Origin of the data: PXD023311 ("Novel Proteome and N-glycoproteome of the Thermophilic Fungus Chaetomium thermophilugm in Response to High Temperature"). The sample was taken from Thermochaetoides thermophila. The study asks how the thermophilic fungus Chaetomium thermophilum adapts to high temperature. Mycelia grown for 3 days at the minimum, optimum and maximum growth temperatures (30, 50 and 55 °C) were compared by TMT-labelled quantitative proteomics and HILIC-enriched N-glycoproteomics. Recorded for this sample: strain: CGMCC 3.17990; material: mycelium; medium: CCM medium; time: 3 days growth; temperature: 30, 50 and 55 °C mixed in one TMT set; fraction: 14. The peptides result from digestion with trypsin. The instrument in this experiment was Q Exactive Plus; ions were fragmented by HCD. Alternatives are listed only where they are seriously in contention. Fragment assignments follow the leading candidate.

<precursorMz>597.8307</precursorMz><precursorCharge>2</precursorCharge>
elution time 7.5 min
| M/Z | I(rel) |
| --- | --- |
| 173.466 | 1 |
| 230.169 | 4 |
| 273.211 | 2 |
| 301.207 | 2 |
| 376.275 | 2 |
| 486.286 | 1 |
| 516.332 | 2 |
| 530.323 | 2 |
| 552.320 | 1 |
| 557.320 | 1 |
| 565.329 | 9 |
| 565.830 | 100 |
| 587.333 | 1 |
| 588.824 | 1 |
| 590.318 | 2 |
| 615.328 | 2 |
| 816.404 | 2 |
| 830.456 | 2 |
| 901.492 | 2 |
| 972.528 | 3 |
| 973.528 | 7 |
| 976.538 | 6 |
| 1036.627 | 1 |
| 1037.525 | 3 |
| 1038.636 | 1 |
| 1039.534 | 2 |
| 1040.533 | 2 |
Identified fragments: 230.169 cleaved tag; 273.211 a1; 301.207 b1; 376.275 y1; 486.286 b3; 516.332 y3-CH4SO; 565.830 precursor-CH4SO^2; 587.333 a4; 588.824 precursor-H2O^2; 615.328 b4; 830.456 y6-CH4SO
Sequence: (tmt)-AGQEGM(ox)K(tmt)
Chance of being right: 90%
Lower-ranked matches: none
Mods: a TMT 6/10/11-plex tag on the N-terminus, oxidation on M6 and a TMT 6/10/11-plex tag on K7
Precursor mass error: -1.0 ppm
Intensity explained: 72%
Bonds covered: 4 of 6
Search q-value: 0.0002
Protein: Dihydrolipoamide dehydrogenase (CTHT_0048590, G0SB20)
Protein positions: 58-64
Organism: Chaetomium thermophilum
Order taken from the database: G2-Q3, G5-M6